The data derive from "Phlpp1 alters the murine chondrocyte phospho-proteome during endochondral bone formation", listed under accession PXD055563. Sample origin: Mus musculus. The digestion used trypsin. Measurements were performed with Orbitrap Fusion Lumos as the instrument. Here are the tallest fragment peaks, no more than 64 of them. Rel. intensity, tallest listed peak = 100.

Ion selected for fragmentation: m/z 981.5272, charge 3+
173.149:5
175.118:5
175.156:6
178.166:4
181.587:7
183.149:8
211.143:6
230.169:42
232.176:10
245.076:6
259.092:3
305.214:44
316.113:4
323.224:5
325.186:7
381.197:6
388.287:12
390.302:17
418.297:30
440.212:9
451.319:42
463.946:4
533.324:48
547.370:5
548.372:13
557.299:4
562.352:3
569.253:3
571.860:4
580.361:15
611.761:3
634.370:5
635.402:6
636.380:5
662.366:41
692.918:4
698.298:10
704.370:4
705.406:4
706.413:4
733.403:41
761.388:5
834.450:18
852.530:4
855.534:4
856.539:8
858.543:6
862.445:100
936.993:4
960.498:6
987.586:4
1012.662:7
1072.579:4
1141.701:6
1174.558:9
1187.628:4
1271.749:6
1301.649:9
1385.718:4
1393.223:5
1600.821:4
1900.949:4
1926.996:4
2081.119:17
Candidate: [TMTpro]-IDEAEPLNDEELEEK[TMTpro]EK[TMTpro]
Match probability: 0.99
PTMs: a TMTpro tag on the N-terminus, a TMTpro tag on K15 and a TMTpro tag on K17
Calculated mass: 2941.5590 Da
Explained intensity: 68%
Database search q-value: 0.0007
Protein: SWI/SNF-related matrix-associated actin-dependent regulator of chromatin subfamily A member 5 (Smarca5, Q91ZW3)
Taxon: Mus musculus
Neutral mass: 2941.560 Da
Fragment matches: 183.149 = int PL-28; 211.143 = int PL; 245.076 = int DE; 259.092 = int EE; 305.214 = intact tag; 316.113 = int DEA; 325.186 = int PLN; 390.302 = a1; 418.297 = b1; 440.212 = int PLND; 451.319 = y1; 533.324 = b2; 562.352 = y2-18; 569.253 = int PLNDE; 580.361 = y2; 634.370 = a3; 662.366 = b3; 698.298 = int PLNDEE; 705.406 = a4; 733.403 = b4; 834.450 = a5; 862.445 = b5; 1012.662 = y3; 1072.579 = b7; 1141.701 = y4; 1301.649 = b9; 2081.119 = y12